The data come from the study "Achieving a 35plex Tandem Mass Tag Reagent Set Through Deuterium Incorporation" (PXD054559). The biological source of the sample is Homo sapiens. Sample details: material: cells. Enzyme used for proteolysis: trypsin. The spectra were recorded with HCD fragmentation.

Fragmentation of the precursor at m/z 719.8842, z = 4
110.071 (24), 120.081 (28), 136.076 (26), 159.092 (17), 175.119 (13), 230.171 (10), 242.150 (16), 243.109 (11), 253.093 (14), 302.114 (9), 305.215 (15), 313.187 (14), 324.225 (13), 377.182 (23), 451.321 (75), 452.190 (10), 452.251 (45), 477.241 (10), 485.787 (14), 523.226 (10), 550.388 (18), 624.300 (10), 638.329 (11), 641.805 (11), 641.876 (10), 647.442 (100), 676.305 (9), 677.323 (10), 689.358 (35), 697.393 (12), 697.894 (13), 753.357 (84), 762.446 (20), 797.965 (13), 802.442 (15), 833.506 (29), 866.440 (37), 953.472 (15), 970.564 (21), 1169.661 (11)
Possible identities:
  [+304.2071]-M[+15.9949]WDLSSNQAIQIAQHDAPVK[+304.2071]: firm
Modifications: a TMTpro tag on the N-terminus, oxidation on M1 and a TMTpro tag on K20; Formula: C114[13C]14H204N30[15N]4O38S; Calculated monoisotopic mass: 2875.5148 Da; Mass error: -2.5 ppm; Matched intensity: 82%; Cleavages seen: 14 of 19; From protein: mRNA export factor RAE1 (RAE1, P78406); Organism: Homo sapiens; Order not shown by the fragments: S6-Q8, I10-Q11, A13-Q14, D16-A17
Peak annotations: y1 at 451.321, y2 at 550.388, y3 at 647.442, y3^2+ at 324.225, y5 at 833.506, y6 at 970.564, y6^2+ at 485.787, y8 at 1169.661, y9^2+ at 641.876, y11^2+ at 762.446, y12^2+ at 797.965, b1 at 452.251, b2 at 638.329, b3 at 753.357, b4 at 866.440, b5 at 953.472, y10-17^2+ at 697.393, b3-64 at 689.358, b4-64 at 802.442, internal IQ at 242.150, internal NQ at 243.109, internal HD at 253.093, internal WD at 302.114, internal QAI at 313.187, internal AQHD at 452.190, H immonium at 110.071, W immonium at 159.092, tag ion at 305.215, y10-17^2+ isotope at 697.894